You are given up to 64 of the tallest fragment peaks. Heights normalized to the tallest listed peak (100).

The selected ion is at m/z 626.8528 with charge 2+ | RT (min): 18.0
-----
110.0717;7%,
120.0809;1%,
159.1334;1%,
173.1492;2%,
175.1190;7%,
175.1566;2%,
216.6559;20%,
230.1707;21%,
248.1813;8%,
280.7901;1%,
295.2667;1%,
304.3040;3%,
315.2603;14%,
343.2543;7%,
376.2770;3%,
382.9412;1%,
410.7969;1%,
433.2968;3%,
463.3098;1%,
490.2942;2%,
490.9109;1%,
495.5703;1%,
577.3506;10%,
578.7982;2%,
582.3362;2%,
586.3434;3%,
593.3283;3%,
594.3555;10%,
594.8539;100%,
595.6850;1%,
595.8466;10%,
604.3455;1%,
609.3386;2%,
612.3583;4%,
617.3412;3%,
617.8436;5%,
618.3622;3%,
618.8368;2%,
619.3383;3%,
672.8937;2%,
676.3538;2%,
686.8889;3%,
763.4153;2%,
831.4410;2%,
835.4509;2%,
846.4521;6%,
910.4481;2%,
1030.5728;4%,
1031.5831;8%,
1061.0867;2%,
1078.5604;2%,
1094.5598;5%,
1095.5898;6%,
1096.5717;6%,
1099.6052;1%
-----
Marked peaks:
594.8539	parent-CH4SO++
230.1707	intact tag
315.2603	a1
577.3506	y3
343.2543	b1
846.4521	y6-CH4SO
617.8436	parent-H2O++
612.3583	b4-CH4SO
376.2770	y1
910.4481	y6
676.3538	b4
763.4153	y5
490.2942	b2
463.3098	y2
Best hit: (+229.16)-IM(+15.99)ADNSK(+229.16) 90%
Mods: a TMT 6/10/11-plex tag on the N-terminus, oxidation on M2 and a TMT 6/10/11-plex tag on K7
Formula: C47[13C]8H95N11[15N]2O17S
Precursor error: +0.9 ppm
Backbone bonds with an ion: 5 of 6
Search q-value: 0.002
Neutral mass: 1251.691 Da
Stretches of unproven order: A3-D4

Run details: Source organism: Rattus norvegicus. For digestion, trypsin was used. The instrument was Q Exactive HF, and the fragmentation method was HCD.